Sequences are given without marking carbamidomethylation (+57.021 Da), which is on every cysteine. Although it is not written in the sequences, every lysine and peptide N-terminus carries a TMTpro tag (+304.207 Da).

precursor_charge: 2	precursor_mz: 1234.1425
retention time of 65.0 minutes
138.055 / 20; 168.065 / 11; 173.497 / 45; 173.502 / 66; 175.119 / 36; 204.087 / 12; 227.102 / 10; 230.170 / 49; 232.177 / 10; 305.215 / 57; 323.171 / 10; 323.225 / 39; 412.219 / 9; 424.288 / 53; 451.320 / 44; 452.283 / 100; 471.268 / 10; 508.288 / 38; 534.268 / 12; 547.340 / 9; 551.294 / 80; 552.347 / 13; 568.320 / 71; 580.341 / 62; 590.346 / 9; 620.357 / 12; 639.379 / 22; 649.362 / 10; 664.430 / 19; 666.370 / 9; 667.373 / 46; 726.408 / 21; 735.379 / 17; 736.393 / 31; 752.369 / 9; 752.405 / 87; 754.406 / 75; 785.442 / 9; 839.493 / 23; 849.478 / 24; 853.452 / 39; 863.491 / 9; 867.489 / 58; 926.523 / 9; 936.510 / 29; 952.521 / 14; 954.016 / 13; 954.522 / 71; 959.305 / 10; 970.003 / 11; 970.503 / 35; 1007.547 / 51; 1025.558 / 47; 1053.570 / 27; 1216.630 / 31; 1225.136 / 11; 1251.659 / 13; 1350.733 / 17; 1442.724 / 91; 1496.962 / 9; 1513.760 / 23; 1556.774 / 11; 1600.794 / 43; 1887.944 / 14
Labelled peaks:
175.119  y1
227.102  internal-PE
305.215  whole tag
323.171  internal-PPQ
424.288  a1
452.283  b1
471.268  y4
551.294  y5-NH3
552.347  a2
568.320  y5
580.341  b2
639.379  a3
649.362  b3-H2O
667.373  b3
726.408  a4
735.379  y7-NH3
736.393  b4-H2O
752.405  y7
754.406  b4
839.493  a5
849.478  b5-H2O
853.452  y8
867.489  b5
926.523  a6
936.510  b6-H2O
952.521  y9
954.522  b6
1007.547  b7-H2O
1025.558  b7
1053.570  y10
1216.630  y11
1225.136  precursor-H2O^2
1251.659  b9
1442.724  y13
1513.760  y14
1600.794  y15
1887.944  y18
Match: FQSSISAPEYTVTPSPPQAR
Reliability: confident
Could also be: nothing close
Modified residues: only the fixed ones
Formula: C104[13C]7H172N26[15N]2O35
Protein match: Mitochondrial fission factor (Mff, A0A0G2K2M2)
Organism: Rattus norvegicus
Order not shown by the fragments: P8-E9, P14-S15, P17-A19

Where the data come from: The sample was taken from Rattus norvegicus. Experimental condition: material: whole brain. Protease: trypsin. Fragmentation was carried out by HCD, with Orbitrap Fusion as the instrument.